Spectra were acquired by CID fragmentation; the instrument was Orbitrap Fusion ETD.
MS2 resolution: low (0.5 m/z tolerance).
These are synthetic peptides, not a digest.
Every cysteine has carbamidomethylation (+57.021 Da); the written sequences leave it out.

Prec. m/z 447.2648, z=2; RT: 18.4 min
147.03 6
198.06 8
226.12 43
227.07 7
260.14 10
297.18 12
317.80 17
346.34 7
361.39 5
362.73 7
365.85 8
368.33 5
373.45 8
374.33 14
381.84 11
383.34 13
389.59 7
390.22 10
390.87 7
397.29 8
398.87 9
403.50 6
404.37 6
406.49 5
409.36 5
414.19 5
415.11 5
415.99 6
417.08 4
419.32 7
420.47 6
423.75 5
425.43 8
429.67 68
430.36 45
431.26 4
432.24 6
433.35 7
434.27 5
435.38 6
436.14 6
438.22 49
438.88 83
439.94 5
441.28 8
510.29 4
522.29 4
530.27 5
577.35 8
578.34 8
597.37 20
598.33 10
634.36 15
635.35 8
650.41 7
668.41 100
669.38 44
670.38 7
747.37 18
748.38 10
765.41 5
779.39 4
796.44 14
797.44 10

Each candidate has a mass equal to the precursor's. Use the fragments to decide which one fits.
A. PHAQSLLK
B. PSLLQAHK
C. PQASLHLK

The answer is C, PQASLHLK. Compare the matched b and y ions: 10 for A, 5 for B and 14 for C.

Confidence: 99%
Peak assignments: 147.03 [y1]; 198.06 [a2]; 226.12 [b2]; 260.14 [y2]; 297.18 [b3]; 317.80 [b6^2]; 374.33 [b7^2]; 397.29 [y3]; 398.87 [y7^2]; 438.22 [precursor-H2O^2]; 510.29 [y4]; 597.37 [y5]; 598.33 [y5 M+1]; 634.36 [b6]; 635.35 [b6 M+1]; 650.41 [y6-H2O]; 668.41 [y6]; 669.38 [y6 M+1]; 747.37 [b7]; 748.38 [b7 M+1]; 796.44 [y7]; 797.44 [y7 M+1]